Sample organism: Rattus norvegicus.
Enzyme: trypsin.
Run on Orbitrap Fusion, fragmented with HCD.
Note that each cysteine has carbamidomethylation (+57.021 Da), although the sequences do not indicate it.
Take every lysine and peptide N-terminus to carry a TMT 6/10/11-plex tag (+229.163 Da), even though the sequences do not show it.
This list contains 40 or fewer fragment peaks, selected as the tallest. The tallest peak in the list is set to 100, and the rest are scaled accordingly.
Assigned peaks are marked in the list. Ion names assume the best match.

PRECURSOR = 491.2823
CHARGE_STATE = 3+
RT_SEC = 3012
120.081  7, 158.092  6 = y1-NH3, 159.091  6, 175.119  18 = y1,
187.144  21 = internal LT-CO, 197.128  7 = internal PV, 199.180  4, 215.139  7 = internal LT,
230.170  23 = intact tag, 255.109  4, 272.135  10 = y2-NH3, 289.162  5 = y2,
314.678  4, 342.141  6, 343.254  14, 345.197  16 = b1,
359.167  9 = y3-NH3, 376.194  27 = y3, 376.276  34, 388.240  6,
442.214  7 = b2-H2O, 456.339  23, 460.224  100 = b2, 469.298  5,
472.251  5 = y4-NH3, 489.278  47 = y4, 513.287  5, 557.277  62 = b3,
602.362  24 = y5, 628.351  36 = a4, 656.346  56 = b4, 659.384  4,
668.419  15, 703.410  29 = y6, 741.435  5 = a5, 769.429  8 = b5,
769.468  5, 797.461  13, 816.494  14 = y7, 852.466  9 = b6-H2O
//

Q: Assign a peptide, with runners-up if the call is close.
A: DDPVLTLLSNR (99%)

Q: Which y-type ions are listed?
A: y1, y2, y3, y4, y5, y6 and y7.

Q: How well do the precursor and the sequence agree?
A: Since the calculated m/z is 491.2821, the error works out to +0.4 ppm.

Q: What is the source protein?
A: Metal transporter (Cnnm1, A0A8I6G7K3), residues 846 to 856.

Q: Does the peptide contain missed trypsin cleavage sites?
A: Missed cleavages: none.